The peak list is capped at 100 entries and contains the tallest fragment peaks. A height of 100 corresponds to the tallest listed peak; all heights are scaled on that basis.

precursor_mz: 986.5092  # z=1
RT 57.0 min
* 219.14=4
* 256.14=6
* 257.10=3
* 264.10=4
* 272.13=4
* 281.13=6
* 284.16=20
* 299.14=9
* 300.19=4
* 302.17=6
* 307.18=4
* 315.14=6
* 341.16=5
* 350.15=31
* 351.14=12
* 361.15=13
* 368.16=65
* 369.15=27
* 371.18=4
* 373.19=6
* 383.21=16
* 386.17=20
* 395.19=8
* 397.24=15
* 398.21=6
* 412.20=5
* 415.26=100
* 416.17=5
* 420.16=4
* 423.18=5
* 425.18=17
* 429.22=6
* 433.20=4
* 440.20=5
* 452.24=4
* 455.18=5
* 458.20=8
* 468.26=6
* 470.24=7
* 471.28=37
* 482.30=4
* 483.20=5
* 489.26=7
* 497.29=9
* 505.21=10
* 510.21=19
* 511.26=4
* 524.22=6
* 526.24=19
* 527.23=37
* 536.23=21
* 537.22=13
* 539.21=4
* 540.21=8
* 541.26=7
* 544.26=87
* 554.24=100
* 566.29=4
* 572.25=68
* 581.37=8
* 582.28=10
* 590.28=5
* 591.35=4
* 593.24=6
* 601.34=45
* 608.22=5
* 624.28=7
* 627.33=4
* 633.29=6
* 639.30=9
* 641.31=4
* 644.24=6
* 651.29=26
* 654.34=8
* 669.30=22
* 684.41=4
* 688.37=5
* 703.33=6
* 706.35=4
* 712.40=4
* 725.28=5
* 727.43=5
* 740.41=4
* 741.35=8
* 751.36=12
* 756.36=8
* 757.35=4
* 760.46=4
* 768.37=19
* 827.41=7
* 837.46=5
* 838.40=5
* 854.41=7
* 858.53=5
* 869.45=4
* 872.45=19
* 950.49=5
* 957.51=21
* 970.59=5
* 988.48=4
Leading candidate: NPSSWPVSL [99%]
Precursor mass error: +15.2 ppm | Share of listed intensity explained: 56% | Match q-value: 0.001 | From protein: Transmembrane protein 131-like (TMEM131L, A2VDJ0) | Location: 611-619 | Species: Homo sapiens | Stretches of unproven order: P2-S3, S8-L9
Peak annotations:
  219.14 y2
  284.16 int. PVS
  299.14 b3
  300.19 y3-H2O
  361.15 int. SSW
  368.16 b4-H2O
  369.15 b4-NH3
  383.21 int. WPV
  386.17 b4
  397.24 y4-H2O
  415.26 y4
  458.20 int. PSSW
  470.24 int. SWPV
  544.26 a5
  554.24 b5-H2O
  572.25 b5
  601.34 y5
  641.31 a6
  651.29 b6-H2O
  654.34 int. PSSWPV
  669.30 b6
  688.37 y6
  751.36 b7-NH3
  768.37 b7
  838.40 b8-NH3
  872.45 y8

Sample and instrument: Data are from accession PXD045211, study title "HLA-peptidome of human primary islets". Taxon: Homo sapiens. The sample: material: pancreatic islets; clinical group: non-diabetic donor; treatment: none (untreated); extract: HLA class I-bound peptides (W6/32 immunoprecipitation). These peptides were analyzed without prior protease digestion. The peptides were measured on timsTOF SCP.